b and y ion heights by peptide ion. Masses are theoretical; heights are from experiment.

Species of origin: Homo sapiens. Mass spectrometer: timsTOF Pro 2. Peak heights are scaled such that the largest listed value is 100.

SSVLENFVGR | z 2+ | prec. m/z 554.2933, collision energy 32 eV
274.140 -- 44 <b3>
331.209 -- 52 <y3>
387.224 -- 22 <b4>
478.277 -- 49 <y4>
592.320 -- 57 <y5>
721.363 -- 100 <y6>
834.447 -- 79 <y7>
933.515 -- 23 <y8>

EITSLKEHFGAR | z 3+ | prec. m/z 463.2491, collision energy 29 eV
303.178 -- 50 <y3>
422.725 -- 53 <y7 2+>
450.246 -- 32 <y4>
469.751 -- 100 <b8 2+>
522.783 -- 15 <y9 2+>
573.307 -- 20 <y10 2+>
587.305 -- 71 <y5>
716.347 -- 86 <y6>
844.442 -- 15 <y7>
957.526 -- 17 <y8>
1085.563 -- 15 <b9>

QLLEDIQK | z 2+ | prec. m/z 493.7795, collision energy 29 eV
242.150 -- 100 <b2>
275.171 -- 47 <y2>
503.282 -- 61 <y4>
632.325 -- 54 <y5>
745.409 -- 86 <y6>
840.446 -- 27 <b7>

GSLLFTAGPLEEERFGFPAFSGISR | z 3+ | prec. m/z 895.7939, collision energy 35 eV
371.229 -- 23 <b4>
834.447 -- 10 <y8>
926.467 -- 24 <b17 2+>
998.500 -- 100 <y18 2+>
1034.018 -- 27 <y19 2+>
1084.542 -- 45 <y20 2+>
1158.076 -- 12 <y21 2+>

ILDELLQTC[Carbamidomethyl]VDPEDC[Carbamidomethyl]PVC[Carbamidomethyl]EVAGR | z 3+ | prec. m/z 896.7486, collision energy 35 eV
232.140 -- 30 <y2>
303.178 -- 12 <y3>
342.202 -- 23 <b3>
346.163 -- 21 <y6 2+>
402.246 -- 48 <y4>
444.224 -- 62 <y8 2+>
471.245 -- 44 <b4>
524.239 -- 44 <y9 2+>
531.289 -- 26 <y5>
581.753 -- 14 <y10 2+>
584.329 -- 74 <b5>
691.319 -- 36 <y6>
694.800 -- 100 <y12 2+>
697.413 -- 23 <b6>
752.314 -- 8 <y13 2+>
790.388 -- 24 <y7>
801.848 -- 25 <y14 2+>
825.472 -- 29 <b7>
881.863 -- 5 <y15 2+>
887.440 -- 73 <y8>
926.519 -- 18 <b8>
932.387 -- 31 <y16 2+>
996.416 -- 23 <y17 2+>
1047.471 -- 16 <y9>
1052.958 -- 18 <y18 2+>
1086.550 -- 4 <b9>
1162.498 -- 11 <y10>
1185.618 -- 6 <b10>
1288.077 -- 4 <y22 2+>
1291.541 -- 4 <y11>
1300.645 -- 11 <b11>
1388.593 -- 21 <y12>
1503.620 -- 11 <y13>
1526.741 -- 18 <b13>
1602.689 -- 4 <y14>
1641.768 -- 4 <b14>

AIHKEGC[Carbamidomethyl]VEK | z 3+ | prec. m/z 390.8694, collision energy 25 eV
276.155 -- 96 <y2>
375.224 -- 65 <y3>
493.740 -- 100 <y8 2+>
535.254 -- 50 <y4>
592.276 -- 54 <y5>
721.319 -- 46 <y6>
849.413 -- 93 <y7>
986.472 -- 91 <y8>

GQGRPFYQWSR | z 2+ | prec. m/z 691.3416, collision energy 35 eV
399.210 -- 66 <b4>
448.230 -- 53 <y3>
496.263 -- 88 <b5>
576.289 -- 27 <y4>
643.331 -- 14 <b6>
739.352 -- 67 <y5>
806.394 -- 43 <b7>
886.421 -- 12 <y6>
934.453 -- 18 <b8>
983.473 -- 100 <y7>
1120.532 -- 48 <b9>
1207.564 -- 27 <b10>

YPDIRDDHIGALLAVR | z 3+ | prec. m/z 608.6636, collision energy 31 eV
438.198 -- 37 <b7 2+>
458.309 -- 29 <y4>
489.234 -- 21 <b4>
506.728 -- 90 <b8 2+>
532.814 -- 57 <y10 2+>
563.270 -- 58 <b9 2+>
571.393 -- 14 <y5>
591.781 -- 33 <b10 2+>
627.299 -- 32 <b11 2+>
642.430 -- 23 <y6>
683.841 -- 40 <b12 2+>
699.451 -- 100 <y7>
724.920 -- 15 <y13 2+>
760.362 -- 29 <b6>
812.535 -- 37 <y8>
830.960 -- 20 <y15 2+>
875.389 -- 6 <b7>
949.594 -- 12 <y9>
1012.448 -- 49 <b8>

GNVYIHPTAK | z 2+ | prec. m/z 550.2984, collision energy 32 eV
271.140 -- 32 <b3>
319.198 -- 48 <y3>
416.250 -- 100 <y4>
547.287 -- 32 <b5>
553.309 -- 30 <y5>
666.393 -- 17 <y6>
684.346 -- 11 <b6>
829.457 -- 14 <y7>
928.525 -- 42 <y8>

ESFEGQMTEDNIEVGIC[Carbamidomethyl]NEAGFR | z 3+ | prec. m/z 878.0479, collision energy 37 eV
379.209 -- 13 <y3>
427.185 -- 78 <y7 2+>
450.246 -- 58 <y4>
483.727 -- 62 <y8 2+>
493.193 -- 25 <b4>
512.237 -- 64 <y9 2+>
550.214 -- 32 <b5>
561.772 -- 75 <y10 2+>
579.289 -- 71 <y5>
678.273 -- 69 <b6>
693.331 -- 100 <y6>
809.313 -- 12 <b7>
853.362 -- 26 <y7>
966.446 -- 34 <y8>
1023.468 -- 99 <y9>
1122.536 -- 82 <y10>
1154.431 -- 74 <b10>
1251.579 -- 35 <y11>
1268.474 -- 32 <b11>
1381.558 -- 25 <b12>
1510.600 -- 40 <b13>
1609.669 -- 14 <b14>